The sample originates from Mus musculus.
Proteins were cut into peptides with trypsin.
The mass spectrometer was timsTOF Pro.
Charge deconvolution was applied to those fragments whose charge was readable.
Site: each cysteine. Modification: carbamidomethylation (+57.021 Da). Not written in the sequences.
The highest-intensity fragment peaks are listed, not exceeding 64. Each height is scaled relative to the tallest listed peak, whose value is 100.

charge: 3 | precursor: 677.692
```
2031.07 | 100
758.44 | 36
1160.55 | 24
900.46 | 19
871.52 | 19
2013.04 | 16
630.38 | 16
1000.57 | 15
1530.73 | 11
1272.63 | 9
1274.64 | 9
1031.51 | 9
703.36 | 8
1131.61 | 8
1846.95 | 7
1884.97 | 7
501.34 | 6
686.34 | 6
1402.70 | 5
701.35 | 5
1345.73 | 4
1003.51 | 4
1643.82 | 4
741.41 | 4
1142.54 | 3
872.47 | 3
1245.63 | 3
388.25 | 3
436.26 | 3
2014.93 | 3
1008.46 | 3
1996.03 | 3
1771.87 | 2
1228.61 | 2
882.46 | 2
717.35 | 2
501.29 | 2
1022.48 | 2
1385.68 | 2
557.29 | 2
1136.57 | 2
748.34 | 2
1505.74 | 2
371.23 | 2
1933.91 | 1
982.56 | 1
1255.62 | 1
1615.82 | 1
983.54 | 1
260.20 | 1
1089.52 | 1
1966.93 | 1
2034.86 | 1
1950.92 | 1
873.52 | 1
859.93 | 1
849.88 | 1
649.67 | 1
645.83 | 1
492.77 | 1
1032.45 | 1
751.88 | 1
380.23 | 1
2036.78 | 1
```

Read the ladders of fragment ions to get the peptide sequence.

Precursor record: m/z 677.692 | charge 3+ | neutral mass 2030.054 Da.

y ions in order from the C-terminus, measured from water plus a proton (19.018):
y2 260.20: +241.18 = possibly K + L/I (order not shown)
y3 388.25: +128.05 = Q
y4 501.34: +113.09 = L/I
y5 630.38: +129.04 = E
y6 758.44: +128.06 = Q
y7 871.52: +113.08 = L/I
y8 1000.57: +129.05 = E
y9 1131.61: +131.04 = M
y(n) 1345.73: +214.12 = possibly L/I + T (order not shown)
y(n) 1846.95: +501.22 = residues left unassigned
End of the y ladder to MH+: 184.11 = possibly A + L/I (order not shown)

b ladder as read from the N-terminus, with a proton (1.007) as the base:
b(n) 557.29: +556.28 = residues left unassigned
b(n) 686.34: +129.05 = E
b(n) 900.46: +214.12 = possibly L/I + T (order not shown)
b(n) 1031.51: +131.05 = M
b(n) 1160.55: +129.04 = E
b(n) 1530.73: +370.18 = residues left unassigned
b(n) 1643.82: +113.09 = L/I
b(n) 1771.87: +128.05 = Q
b(n) 1884.97: +113.10 = L/I
From the final b ion to the full peptide (MH+, water subtracted): 128.08 = K

The complement of y 1846.95 lies 372.17 from b 557.29: maybe W + W

Result: [gap 184.11][gap 372.17]E[gap 214.12]MELQELQLK, incomplete where a mass is shown. Any L could be I.

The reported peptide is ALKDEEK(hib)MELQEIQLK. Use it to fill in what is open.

184.11 = AL (calculated 184.121)
372.17 = KDE (calculated 372.164)
214.12 = K(hib) (calculated 214.132)
The peptide's calculated mass is 2030.061 Da.

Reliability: probable
Peak identities:
- precursor, 2031.07
- y(6), 758.44
- b(9), 1160.55
- b(7), 900.46
- y(7), 871.52
- y(5), 630.38
- y(8), 1000.57
- b(12), 1530.73
- b(8), 1031.51
- y(9), 1131.61
- y(14), 1846.95
- b(15), 1884.97
- y(4), 501.34
- b(6), 686.34
- b(11)²⁺, 701.35
- y(10), 1345.73
- a(8), 1003.51
- b(13), 1643.82
- y(6)-NH3, 741.41
- b(9)-H2O, 1142.54
- a(7), 872.47
- y(3), 388.25
- y(7)²⁺, 436.26
- b(14), 1771.87
- b(7)-H2O, 882.46
- b(5), 557.29
- y(3)-NH3, 371.23
- y(8)-H2O, 982.56
- b(10)-H2O, 1255.62
- a(13), 1615.82
- y(8)-NH3, 983.54
- y(2), 260.20
- y(13)²⁺, 859.93